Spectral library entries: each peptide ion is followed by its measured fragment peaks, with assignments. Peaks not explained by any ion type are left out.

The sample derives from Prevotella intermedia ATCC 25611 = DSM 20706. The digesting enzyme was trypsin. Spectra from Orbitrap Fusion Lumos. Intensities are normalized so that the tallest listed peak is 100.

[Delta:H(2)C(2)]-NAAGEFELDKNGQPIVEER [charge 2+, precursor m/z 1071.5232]
113.071 / 10 a1
120.081 / 12 Imm-F
141.066 / 14 b1
175.119 / 39 y1
183.148 / 6 internal PI-CO
184.108 / 33 a2
186.087 / 7 internal GQ
211.145 / 8 internal PI
212.103 / 100 b2
226.118 / 7 internal QP
255.145 / 18 a3
277.118 / 14 internal EF
283.140 / 61 b3
287.135 / 10 y2-NH3
304.162 / 39 y2
340.162 / 35 b4
433.205 / 24 y3
441.210 / 10 a5
469.205 / 48 b5
532.274 / 22 y4
585.314 / 12 y10^2
742.410 / 98 y6
745.317 / 18 b7
927.491 / 56 y8
930.469 / 9 y16^2
965.981 / 12 y17^2
1024.500 / 12 y9-NH3
1041.532 / 66 y9
1063.017 / 15 prec-NH3^2
1169.629 / 66 y10
1284.654 / 43 y11
1397.741 / 36 y12
1400.640 / 9 b13
1509.767 / 9 y13-NH3
1526.780 / 26 y13
1673.847 / 26 y14
1859.917 / 24 y16
P(correct): 90%

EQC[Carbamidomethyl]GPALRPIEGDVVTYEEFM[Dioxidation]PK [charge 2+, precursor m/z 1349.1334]
120.080 / 4 Imm-F
129.102 / 18 y1-H2O
130.086 / 6 y1-NH3
136.075 / 9 Imm-Y
147.112 / 18 y1
226.154 / 26 y2-H2O
237.122 / 6 internal TY-CO
244.165 / 100 y2
265.118 / 6 internal TY
293.112 / 8 internal YE
311.105 / 7 internal FM[Dioxidation]
407.196 / 31 y3
554.263 / 26 y4
625.234 / 6 b6-H2O
683.305 / 22 y5
761.867 / 15 b14^2
812.344 / 15 y6
852.921 / 10 b16-H2O^2
912.432 / 18 b8
975.412 / 9 y7
1076.456 / 14 y8
1251.613 / 11 b11
1274.589 / 8 y10
1275.605 / 12 y22-H2O^2
1340.121 / 26 prec-H2O^2
1405.648 / 9 b13-H2O
1423.658 / 45 b13
1522.733 / 12 b14
1593.792 / 13 a15
1621.796 / 25 b15
1704.821 / 10 b16-H2O
1722.851 / 8 b16
1785.835 / 12 y15
P(correct): 90%